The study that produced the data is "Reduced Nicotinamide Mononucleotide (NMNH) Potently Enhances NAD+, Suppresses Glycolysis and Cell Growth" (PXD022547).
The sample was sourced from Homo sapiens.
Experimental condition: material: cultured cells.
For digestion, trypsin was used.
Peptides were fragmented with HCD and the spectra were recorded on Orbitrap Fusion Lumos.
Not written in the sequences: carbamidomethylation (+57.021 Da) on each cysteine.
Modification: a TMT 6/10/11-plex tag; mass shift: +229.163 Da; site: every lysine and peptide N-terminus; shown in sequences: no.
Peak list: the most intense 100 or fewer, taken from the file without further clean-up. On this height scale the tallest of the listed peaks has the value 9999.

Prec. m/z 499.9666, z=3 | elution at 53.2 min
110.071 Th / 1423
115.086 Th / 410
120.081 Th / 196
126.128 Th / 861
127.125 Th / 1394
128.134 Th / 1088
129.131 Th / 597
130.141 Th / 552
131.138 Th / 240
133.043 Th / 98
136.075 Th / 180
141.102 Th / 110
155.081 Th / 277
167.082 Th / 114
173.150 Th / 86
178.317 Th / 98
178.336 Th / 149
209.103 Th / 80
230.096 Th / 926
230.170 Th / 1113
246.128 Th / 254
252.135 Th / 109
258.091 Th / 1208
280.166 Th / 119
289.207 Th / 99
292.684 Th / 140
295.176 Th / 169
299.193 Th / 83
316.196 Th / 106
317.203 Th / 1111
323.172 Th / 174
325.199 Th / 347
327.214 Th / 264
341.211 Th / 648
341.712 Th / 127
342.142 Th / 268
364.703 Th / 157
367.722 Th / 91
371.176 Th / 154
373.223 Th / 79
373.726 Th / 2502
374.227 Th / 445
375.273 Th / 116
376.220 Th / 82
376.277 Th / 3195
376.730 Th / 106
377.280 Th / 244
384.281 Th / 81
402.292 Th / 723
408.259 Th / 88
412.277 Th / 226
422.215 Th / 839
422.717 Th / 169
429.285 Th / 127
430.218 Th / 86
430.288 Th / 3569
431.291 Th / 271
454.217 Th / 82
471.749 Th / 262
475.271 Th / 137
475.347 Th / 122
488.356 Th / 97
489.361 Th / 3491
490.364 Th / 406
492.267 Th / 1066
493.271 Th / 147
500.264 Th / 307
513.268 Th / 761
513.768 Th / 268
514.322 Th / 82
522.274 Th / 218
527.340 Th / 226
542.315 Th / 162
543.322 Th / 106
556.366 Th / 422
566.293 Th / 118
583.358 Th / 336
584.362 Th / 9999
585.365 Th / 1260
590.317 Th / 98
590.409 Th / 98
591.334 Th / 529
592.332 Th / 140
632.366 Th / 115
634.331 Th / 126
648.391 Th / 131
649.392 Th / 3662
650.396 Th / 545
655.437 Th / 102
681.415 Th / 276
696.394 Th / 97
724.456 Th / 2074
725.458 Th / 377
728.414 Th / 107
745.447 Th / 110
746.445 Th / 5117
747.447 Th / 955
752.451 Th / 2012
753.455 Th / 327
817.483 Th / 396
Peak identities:
376.277	y1
489.361	y2
649.392	y3
325.199	y3^2
746.445	y4
373.726	y4^2
817.483	y5
317.203	b1
430.288	b2
527.340	b3
584.362	b4
681.415	b5
752.451	b6
632.366	y3-NH3
412.277	b2-H2O
289.207	a1
402.292	a2
556.366	a4
724.456	a6
155.081	PG internal
230.096	PC-CO internal
252.135	PGP internal
258.091	PC internal
323.172	PGPA internal
371.176	PCL internal
133.043	immonium C(cam)
230.170	cleaved tag
126.128	reporter ion
127.125	reporter ion
128.134	reporter ion
129.131	reporter ion
130.141	reporter ion
131.138	reporter ion
374.227	y4^2 isotope
377.280	y1 isotope
431.291	b2 isotope
490.364	y2 isotope
585.365	b4 isotope
650.396	y3 isotope
725.458	a6 isotope
747.447	y4 isotope
753.455	b6 isotope
Candidate sequences:
  SLPGPAPCLK - 0.99
PTMs: only the fixed ones; Formula: C62[13C]8H118N14[15N]2O17S; Intensity explained: 81%; Backbone bonds with an ion: 9 of 9; Residues the ladder does not order: none